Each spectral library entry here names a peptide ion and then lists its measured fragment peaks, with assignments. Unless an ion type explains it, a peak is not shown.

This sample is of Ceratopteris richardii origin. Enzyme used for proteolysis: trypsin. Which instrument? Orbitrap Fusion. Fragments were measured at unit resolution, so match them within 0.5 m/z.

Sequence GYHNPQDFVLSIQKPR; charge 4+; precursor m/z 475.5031
272.22(3) y2,349.21(11) b6++,363.37(9) y9+++,364.80(14) y6++,421.42(37) y7++,528.29(8) y4,544.48(51) y9++,601.92(100) y10++
714.29(23) y12++,728.46(11) y6,812.36(3) b7
Confidence: 99%

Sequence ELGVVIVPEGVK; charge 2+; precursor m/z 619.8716
225.18(4) b2-H2O,300.14(3) b3,381.20(21) b4-H2O,382.27(3) b4-H2O isotope,399.28(19) b4,400.30(4) b4 isotope,480.28(22) b5-H2O,481.14(6) b5-H2O isotope
498.32(18) b5,499.49(6) b5 isotope,529.24(28) y5,530.35(6) y5 isotope,610.51(44) p-H2O++,628.39(30) y6,629.35(9) y6 isotope,692.41(10) b7-H2O
710.39(13) b7,711.38(4) b7 isotope,741.44(70) y7,742.46(28) y7 isotope,840.50(100) y8,841.48(44) y8 isotope,939.53(4) y9,996.55(11) y10
997.53(7) y10 isotope
Confidence: 99%